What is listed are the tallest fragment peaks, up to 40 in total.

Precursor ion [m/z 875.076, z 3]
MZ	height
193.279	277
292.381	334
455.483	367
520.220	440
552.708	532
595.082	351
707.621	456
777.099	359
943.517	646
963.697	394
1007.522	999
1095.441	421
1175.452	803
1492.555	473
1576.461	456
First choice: TPEC[Carbamidomethyl]DQAC[Carbamidomethyl]AAALTNLSEVLSM[Oxidation]LGR
Confidence: 60%
Neutral mass: 2622.206 Da
Interpreted peaks: y9 at 1007.522, b11 at 1175.452, y9-CH4SO at 943.517

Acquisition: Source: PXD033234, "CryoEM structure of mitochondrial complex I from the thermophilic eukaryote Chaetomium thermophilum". The sample under study is from Thermochaetoides thermophila. Mitochondrial complex I was purified from the thermophilic fungus Chaetomium thermophilum for a cryo-EM structure study. A single proteomic run checks the protein composition of the purified complex. Sample details: material: purified mitochondrial complex I. Protein cleavage by trypsin. Spectra were acquired by HCD fragmentation; the instrument was Orbitrap Fusion Lumos.